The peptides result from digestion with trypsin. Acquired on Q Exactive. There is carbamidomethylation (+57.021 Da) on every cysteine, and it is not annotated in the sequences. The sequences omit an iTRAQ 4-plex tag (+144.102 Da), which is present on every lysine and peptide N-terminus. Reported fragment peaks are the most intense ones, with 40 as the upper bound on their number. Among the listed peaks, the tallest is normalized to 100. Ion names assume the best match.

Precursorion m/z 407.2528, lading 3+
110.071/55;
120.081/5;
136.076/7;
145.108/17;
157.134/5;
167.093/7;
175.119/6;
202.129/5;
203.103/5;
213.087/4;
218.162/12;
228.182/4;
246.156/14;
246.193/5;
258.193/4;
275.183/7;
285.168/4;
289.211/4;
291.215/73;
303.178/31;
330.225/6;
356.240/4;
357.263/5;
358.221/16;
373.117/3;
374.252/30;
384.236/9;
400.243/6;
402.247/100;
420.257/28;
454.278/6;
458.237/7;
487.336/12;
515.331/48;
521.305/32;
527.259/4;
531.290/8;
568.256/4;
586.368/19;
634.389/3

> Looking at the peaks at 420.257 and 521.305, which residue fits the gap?
The peaks are 101.048 apart, matching threonine (T) with residue mass 101.048.

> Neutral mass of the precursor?
Neutral mass = 3 × (m/z − 1.00728) = 1218.737 Da.

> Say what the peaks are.
y1 +K	291.215
y2 +E	420.257
y3 +T	521.305
y4 +L	634.389
b1 +G	202.129
b2 +T	303.178
b3 +V	402.247
b4 +L	515.331
b5 +A	586.368
b2-H2O	285.168
b3-H2O	384.236
a2	275.183
a3	374.252
a4	487.336
tag ion	145.108

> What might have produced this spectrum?
1) GTVLALTEK: 99%

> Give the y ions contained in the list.
y1, y2, y3 and y4.